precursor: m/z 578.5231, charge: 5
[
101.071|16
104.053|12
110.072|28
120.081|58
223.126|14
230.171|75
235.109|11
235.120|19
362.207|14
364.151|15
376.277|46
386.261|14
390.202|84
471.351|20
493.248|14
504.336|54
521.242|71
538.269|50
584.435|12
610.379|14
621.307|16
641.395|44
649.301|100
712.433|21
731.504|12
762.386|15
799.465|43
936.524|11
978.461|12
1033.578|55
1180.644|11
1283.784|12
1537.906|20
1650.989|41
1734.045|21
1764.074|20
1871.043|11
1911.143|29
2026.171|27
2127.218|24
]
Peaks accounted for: 376.277 = y1 +K[TMT6plex], 504.336 = y2 +Q, 641.395 = y3 +H, 712.433 = y4 +A, 799.465 = y5 +S, 936.524 = y6 +H, 1033.578 = y7 +P, 1180.644 = y8 +F, 1537.906 = y9 +K[TMT6plex], 1650.989 = y10 +L, 1764.074 = y11 +I, 1911.143 = y12 +F, 2026.171 = y13 +D, 2127.218 = y14 +T, 390.202 = b1 +[TMT6plex]-C[Carbamidomethyl], 521.242 = b2 +M, 649.301 = b3 +Q, 762.386 = b4 +L, 978.461 = b6 +TD, 362.207 = a1, 493.248 = a2, 621.307 = a3, 235.120 = internal-PH, 364.151 = internal-TDF, 471.351 = internal-LK[TMT6plex], 584.435 = internal-ILK[TMT6plex], 731.504 = internal-FILK[TMT6plex], 101.071 = immonium Q, 104.053 = immonium M, 110.072 = immonium H, 120.081 = immonium F, 230.171 = intact tag
Leading candidate: [TMT6plex]-C[Carbamidomethyl]MQLTDFILK[TMT6plex]FPHSAHQK[TMT6plex] (almost certain)
Calculated mass: 2887.5809 Da; Precursor mass error: -0.6 ppm; Share of listed intensity explained: 88%; Bond coverage: 17 of 17; Organism: Homo sapiens; Observed mass: 2887.579 Da

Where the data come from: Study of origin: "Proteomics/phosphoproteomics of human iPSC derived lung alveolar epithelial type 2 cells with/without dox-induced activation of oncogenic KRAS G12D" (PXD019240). Source species: Homo sapiens. Sample conditions: strain: iPSC line with NKX2-1 GFP and SFTPC tdTomato reporters; material: iPSC-derived alveolar epithelial type 2 cells; genotype: doxycycline-inducible KRAS G12D in AAVS1; extract: whole proteome; tmt mix: doxycycline vs vehicle. Peptides were produced with trypsin as the protease. Note that the instrument was Q Exactive HF-X. Multiply charged fragments may be listed at their singly charged m/z, since the data were charge-deconvoluted.